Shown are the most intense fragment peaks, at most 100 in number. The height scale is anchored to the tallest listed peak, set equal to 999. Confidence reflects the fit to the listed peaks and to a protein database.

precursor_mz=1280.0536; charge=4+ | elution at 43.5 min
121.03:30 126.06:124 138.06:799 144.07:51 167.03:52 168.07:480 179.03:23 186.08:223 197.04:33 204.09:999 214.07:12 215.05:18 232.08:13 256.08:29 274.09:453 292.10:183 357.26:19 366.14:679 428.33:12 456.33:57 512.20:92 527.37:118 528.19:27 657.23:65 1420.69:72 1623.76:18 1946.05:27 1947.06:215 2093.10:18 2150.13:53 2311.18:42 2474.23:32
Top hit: [iTRAQ4plex]-VLVAPPSEEAN[Glycan:HexNAc6Hex7Fuc1NeuAc3]TTK[iTRAQ4plex] picked at isotope +1
Probability: 0.90
PTMs: an iTRAQ 4-plex tag on the N-terminus, an N-glycan of composition HexNAc6Hex7Fuc1NeuAc3 on N11 and an iTRAQ 4-plex tag on K14
Molecular formula: C200[13C]6H339N27[15N]2O118
Matched intensity: 90%
Cleavages seen: 3 of 13
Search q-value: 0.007
Species: Mus musculus
Residues the ladder does not order: V1-L2, P5-K14
Peak annotations:
357.26,b2
456.33,b3
527.37,b4
428.33,a3
138.06,HexNAc fragment oxonium
144.07,HexNAc fragment oxonium
168.07,HexNAc-2H2O oxonium
186.08,HexNAc-H2O oxonium
204.09,HexNAc oxonium
274.09,NeuAc-H2O oxonium
292.10,NeuAc oxonium
366.14,HexHexNAc oxonium
512.20,HexHexNAcFuc oxonium
528.19,Hex2HexNAc oxonium
657.23,HexHexNAcNeuAc oxonium
1947.06,Y1
2093.10,Y1+Fuc
2150.13,Y2
2474.23,Y4

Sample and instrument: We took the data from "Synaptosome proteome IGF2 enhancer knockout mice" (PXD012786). The sample material stems from Mus musculus. The sample: strain: 129S1 background; material: striatal synaptosomes; itraq channels: wild type and Igf2 enhancer knockout striatum pools. Protease: trypsin. Acquisition was done on Q Exactive.